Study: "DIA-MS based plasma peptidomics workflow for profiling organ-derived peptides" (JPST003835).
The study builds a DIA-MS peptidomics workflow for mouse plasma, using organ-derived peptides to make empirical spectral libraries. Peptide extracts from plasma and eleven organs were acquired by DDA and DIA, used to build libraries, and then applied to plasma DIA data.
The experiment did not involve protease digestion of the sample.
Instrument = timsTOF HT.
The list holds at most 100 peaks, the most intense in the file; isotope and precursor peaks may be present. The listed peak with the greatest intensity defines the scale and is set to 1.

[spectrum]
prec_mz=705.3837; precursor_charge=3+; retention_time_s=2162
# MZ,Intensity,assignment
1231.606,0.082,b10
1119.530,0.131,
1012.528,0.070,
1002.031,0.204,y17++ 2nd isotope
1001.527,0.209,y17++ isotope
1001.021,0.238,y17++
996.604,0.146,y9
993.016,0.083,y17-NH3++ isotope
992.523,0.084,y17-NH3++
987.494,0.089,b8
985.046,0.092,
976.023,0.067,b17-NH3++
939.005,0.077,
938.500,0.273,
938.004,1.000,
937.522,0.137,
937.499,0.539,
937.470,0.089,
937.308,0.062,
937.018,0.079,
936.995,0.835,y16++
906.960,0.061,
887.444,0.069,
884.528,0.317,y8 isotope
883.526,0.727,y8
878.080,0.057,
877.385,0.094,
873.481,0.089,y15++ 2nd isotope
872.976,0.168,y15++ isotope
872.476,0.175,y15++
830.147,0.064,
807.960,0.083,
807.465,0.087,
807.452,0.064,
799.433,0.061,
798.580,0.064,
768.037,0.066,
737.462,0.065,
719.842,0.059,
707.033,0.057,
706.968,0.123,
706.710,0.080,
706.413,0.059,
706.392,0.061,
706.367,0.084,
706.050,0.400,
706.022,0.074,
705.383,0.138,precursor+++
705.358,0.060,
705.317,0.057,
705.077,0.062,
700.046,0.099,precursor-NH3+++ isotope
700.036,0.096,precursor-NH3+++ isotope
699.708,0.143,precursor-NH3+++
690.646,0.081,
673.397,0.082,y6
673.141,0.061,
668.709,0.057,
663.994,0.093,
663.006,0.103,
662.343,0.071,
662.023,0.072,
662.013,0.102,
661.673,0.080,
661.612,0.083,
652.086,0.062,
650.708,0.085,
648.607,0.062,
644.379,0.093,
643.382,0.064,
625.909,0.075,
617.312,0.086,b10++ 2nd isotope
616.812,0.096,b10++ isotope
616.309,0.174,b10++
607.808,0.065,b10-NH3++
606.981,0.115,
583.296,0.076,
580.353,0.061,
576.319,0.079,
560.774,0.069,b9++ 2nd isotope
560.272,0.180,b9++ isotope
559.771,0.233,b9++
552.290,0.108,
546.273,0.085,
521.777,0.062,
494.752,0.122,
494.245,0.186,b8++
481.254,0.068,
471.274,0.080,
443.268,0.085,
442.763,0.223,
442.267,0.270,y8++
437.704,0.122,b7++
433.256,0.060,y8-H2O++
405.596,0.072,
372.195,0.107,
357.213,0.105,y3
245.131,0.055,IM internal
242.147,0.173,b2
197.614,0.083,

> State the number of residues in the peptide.
A total of 18 residues.

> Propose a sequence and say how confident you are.
IQEMESRIMIPLKTSPLQ
Match probability: 0.99

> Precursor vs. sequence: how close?
Error +0.8 ppm vs. calculated m/z 705.3831.

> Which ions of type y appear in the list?
y3, y6, y8, y9, y15, y16 and y17.